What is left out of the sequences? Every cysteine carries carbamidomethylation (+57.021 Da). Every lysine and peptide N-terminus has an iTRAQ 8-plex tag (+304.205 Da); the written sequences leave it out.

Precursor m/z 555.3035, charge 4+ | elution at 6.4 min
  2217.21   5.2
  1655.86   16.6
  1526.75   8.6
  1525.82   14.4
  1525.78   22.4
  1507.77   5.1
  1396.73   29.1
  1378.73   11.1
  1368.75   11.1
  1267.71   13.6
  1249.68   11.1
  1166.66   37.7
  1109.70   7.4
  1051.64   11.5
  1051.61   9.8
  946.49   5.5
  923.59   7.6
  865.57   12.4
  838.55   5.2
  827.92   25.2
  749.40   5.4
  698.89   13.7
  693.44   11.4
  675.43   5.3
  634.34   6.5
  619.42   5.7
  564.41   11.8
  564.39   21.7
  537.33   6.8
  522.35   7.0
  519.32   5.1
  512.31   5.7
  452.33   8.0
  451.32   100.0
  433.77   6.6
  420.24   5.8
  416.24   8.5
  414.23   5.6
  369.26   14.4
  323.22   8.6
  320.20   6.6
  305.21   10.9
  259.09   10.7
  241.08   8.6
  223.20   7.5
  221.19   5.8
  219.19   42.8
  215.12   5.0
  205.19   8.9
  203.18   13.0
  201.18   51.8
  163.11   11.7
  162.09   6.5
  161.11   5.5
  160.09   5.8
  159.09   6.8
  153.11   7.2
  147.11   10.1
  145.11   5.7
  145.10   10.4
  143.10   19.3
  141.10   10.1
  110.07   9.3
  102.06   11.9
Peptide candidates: {"KEGQDTEEELK": 0.99}
PTMs: only the fixed ones
Formula: C74[13C]21H160N23[15N]3O33
Calculated mass: 2217.2257 Da
Mass error: -18.4 ppm
Explained intensity: 49%
Bonds covered: 10 of 10
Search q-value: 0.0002
Measured neutral mass: 2217.185 Da
Assignments: {"102.06": "immonium E", "241.08": "int. EE-H2O", "259.09": "int. EE", "305.21": "intact tag", "369.26": "b1++", "433.77": "b2++", "451.32": "y1", "564.41": "y2", "634.34": "b6++", "675.43": "y3-H2O", "693.44": "y3", "698.89": "b7++", "827.92": "b9++", "838.55": "a2", "923.59": "b3", "1051.64": "b4", "1166.66": "b5", "1249.68": "b6-H2O", "1267.71": "b6", "1368.75": "a7", "1378.73": "b7-H2O", "1396.73": "b7", "1507.77": "b8-H2O", "1525.78": "b8"}

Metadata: This one is from Arachis hypogaea. Experimental condition: run type: fraction series; material: shell; extract: high-pH reversed-phase peptide fraction; itraq channels: mixed treatment conditions. Digestion enzyme: trypsin. Analysis was carried out on TripleTOF 5600.